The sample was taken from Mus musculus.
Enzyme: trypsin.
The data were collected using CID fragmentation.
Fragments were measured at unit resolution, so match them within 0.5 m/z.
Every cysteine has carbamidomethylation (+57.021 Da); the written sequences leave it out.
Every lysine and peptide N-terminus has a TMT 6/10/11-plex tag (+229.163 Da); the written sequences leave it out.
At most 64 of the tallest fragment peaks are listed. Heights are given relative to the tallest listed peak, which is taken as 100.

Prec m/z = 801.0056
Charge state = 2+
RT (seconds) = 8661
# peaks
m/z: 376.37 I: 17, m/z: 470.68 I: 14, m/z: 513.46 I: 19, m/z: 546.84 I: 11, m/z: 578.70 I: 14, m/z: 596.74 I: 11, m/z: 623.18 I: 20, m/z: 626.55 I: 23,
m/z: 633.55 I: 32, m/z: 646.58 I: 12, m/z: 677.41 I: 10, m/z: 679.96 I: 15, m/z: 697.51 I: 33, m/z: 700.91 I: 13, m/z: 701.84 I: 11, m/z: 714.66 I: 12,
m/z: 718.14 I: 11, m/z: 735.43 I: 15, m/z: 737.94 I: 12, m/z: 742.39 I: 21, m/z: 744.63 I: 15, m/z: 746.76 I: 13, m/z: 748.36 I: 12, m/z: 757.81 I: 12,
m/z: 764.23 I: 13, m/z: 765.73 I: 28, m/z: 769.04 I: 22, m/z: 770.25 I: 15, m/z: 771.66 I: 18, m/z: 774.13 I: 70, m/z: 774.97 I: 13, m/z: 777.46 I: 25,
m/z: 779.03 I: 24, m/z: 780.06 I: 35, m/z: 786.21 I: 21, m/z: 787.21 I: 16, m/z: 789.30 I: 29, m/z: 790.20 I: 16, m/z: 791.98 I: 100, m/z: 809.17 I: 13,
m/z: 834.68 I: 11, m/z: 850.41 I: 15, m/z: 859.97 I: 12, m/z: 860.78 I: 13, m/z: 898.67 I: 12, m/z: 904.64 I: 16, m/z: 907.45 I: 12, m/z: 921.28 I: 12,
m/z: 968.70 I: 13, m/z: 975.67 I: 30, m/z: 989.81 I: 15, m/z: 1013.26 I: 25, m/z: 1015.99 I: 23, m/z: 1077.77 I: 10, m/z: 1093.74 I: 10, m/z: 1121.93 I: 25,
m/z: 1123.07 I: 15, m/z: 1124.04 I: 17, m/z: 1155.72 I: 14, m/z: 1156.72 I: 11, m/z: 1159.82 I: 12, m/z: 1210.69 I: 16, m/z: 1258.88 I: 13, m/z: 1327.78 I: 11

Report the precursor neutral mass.
Mass (neutral) 1599.997 Da, computed as (m/z − 1.00728) × 2.

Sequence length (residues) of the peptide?
Length: 12 residues.

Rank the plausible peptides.
IVAIAVGDSAVK [0.99]

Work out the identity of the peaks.
376.37 = y1, 633.55 = y4, 904.64 = y7, 975.67 = y8, 1159.82 = y10, 1258.88 = y11, 513.46 = b3, 626.55 = b4, 697.51 = b5, 968.70 = b8, 791.98 = precursor-H2O++